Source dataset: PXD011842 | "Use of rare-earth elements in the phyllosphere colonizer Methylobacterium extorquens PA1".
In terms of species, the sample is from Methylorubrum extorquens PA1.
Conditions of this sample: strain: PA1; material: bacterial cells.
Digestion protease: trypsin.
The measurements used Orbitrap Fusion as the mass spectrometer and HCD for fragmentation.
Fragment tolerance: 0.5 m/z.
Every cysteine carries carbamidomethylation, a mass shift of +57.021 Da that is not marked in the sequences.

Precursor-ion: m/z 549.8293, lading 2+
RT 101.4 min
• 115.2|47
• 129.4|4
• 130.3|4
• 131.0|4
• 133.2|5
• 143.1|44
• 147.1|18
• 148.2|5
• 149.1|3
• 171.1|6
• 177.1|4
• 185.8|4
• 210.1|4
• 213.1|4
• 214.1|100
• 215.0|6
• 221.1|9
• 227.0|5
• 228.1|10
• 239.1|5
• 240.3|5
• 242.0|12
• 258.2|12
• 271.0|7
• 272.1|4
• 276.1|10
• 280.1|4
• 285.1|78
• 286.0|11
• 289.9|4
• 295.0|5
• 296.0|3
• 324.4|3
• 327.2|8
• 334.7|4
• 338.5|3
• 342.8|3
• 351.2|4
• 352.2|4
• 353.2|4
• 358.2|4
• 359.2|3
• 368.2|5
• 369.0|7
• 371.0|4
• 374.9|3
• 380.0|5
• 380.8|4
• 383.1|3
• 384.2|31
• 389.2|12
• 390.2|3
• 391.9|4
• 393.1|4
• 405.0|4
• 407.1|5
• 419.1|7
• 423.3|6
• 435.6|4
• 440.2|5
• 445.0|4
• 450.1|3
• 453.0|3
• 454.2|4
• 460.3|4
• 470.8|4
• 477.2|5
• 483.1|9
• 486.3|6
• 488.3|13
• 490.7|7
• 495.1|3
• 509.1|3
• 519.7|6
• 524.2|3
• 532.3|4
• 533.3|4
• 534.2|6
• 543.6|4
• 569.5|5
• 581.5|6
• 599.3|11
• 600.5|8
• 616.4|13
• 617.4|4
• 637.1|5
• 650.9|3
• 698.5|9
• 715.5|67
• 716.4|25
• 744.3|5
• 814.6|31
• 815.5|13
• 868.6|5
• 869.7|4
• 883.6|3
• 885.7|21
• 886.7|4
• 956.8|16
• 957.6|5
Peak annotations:
214.1	b2
285.1	b3
715.5	y6
115.2	a1
143.1	b1
384.2	b4
814.6	y7
716.4	y6 M+1
885.7	y8
147.1	y1
956.8	y9
488.3	y4
815.5	y7 M+1
616.4	y5
258.2	y2-18
389.2	y3
599.3	y5-17
276.1	y2
698.5	y6-17
957.6	y9 M+1
617.4	y5 M+1
886.7	y8 M+1
390.2	y3 M+1
Top hit: (carb)-VAAVVQVLEK, highly likely, 90%
PTMs: carbamylation on the N-terminus
Theoretical neutral mass: 1097.6445 Da
Mass error: -0.4 ppm
Bond coverage: 9 of 9
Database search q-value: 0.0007
Observed mass: 1097.644 Da
Order not shown by the fragments: none